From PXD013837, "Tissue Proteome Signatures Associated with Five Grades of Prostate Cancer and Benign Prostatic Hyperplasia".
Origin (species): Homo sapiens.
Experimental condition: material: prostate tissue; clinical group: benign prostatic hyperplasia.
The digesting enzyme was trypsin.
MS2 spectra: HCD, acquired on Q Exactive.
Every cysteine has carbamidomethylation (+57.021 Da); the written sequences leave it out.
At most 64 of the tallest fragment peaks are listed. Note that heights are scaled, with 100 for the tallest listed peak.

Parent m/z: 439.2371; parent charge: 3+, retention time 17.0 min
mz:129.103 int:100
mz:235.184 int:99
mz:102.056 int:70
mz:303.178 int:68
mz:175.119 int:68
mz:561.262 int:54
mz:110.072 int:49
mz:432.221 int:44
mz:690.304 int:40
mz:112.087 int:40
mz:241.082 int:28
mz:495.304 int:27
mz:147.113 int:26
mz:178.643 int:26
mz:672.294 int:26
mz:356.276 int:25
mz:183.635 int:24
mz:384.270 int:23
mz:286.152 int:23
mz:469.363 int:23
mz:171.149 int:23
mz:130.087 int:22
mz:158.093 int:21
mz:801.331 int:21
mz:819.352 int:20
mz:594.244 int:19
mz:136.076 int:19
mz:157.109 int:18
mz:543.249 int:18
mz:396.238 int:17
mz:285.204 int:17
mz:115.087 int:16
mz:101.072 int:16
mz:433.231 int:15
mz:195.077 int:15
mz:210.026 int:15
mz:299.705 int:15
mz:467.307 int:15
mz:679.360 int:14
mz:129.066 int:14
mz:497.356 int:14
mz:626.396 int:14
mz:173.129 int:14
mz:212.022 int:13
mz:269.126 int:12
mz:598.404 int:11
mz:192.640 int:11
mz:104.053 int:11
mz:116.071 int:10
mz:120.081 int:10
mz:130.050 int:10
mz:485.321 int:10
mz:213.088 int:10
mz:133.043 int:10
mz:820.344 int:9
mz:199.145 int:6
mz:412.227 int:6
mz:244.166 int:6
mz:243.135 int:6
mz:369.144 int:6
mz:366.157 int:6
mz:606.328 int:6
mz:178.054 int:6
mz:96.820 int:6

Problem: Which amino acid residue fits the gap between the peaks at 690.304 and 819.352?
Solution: The separation is 129.048, consistent with glutamate (E) at residue mass 129.043.

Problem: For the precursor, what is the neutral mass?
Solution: Computed: 1314.689 Da. Method: (m/z − 1.00728) × 3.

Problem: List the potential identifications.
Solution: RKVLEEEEQR
Chance of being right: 0.99

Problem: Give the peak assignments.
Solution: 175.119 (y1), 303.178 (y2), 432.221 (y3), 561.262 (y4), 690.304 (y5), 819.352 (y6), 285.204 (b2), 384.270 (b3), 192.640 (b3^2+), 497.356 (b4), 626.396 (b5), 157.109 (y1-H2O), 158.093 (y1-NH3), 286.152 (y2-NH3), 543.249 (y4-H2O), 672.294 (y5-H2O), 801.331 (y6-H2O), 183.635 (b3-H2O^2+), 356.276 (a3), 469.363 (a4), 598.404 (a5), 433.231 (precursor-H2O^3+), 101.072 (Q immonium), 102.056 (E immonium), 112.087 (R-NH3 immonium)

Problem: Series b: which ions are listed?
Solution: b2, b3, b4 and b5.

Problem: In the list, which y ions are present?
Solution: y1, y2, y3, y4, y5 and y6.